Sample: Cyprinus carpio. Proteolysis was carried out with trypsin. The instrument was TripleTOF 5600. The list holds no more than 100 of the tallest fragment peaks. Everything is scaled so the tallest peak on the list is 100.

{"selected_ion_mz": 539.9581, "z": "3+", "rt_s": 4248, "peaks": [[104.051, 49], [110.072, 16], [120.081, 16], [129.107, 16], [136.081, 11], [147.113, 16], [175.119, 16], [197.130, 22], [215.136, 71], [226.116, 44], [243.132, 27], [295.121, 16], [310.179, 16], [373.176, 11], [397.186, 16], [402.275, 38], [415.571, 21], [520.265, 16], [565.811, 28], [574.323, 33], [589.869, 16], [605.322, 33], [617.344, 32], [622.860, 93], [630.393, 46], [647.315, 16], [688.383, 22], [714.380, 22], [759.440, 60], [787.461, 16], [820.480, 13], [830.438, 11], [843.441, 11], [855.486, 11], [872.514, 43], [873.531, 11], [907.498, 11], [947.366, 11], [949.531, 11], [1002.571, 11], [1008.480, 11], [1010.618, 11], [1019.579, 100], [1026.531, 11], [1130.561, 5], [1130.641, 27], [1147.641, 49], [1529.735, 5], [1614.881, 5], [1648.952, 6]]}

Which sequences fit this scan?
EIMPQFLEEVVKR
Certainty: almost certain, 99%
Close rivals: none in contention

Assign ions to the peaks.
104.051 M immonium
120.081 F immonium
175.119 y1
215.136 a2
226.116 int. PQ
243.132 b2
402.275 y3
415.571 y10^3
565.811 y9-NH3^2
574.323 y9^2
622.860 y10^2
630.393 y5
688.383 y11^2
759.440 y6
855.486 y7-NH3
872.514 y7
1002.571 y8-NH3
1019.579 y8
1130.641 y9-NH3
1147.641 y9